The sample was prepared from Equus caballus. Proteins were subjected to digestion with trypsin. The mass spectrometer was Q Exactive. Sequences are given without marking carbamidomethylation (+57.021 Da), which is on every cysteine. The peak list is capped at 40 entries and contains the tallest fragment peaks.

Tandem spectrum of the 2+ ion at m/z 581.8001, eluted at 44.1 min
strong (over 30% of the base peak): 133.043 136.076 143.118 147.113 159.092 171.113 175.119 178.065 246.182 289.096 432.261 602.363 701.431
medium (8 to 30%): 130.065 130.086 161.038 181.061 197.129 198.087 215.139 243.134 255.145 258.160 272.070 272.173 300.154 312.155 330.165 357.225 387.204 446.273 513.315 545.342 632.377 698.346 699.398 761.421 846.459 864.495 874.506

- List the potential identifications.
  {"CQLESLWVK": "very high"}

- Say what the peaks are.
  130.086 y1-17, 133.043 a1, 147.113 y1, 159.092 imm. W, 246.182 y2, 272.070 b2-17, 289.096 b2, 312.155 internal-LES-18, 330.165 internal-LES, 387.204 internal-SLW, 432.261 y3, 545.342 y4, 632.377 y5, 761.421 y6, 874.506 y7

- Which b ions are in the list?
  b2.

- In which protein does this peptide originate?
  Ribonuclease inhibitor (RNH1, A0A3Q2GW51), residues 535 to 543.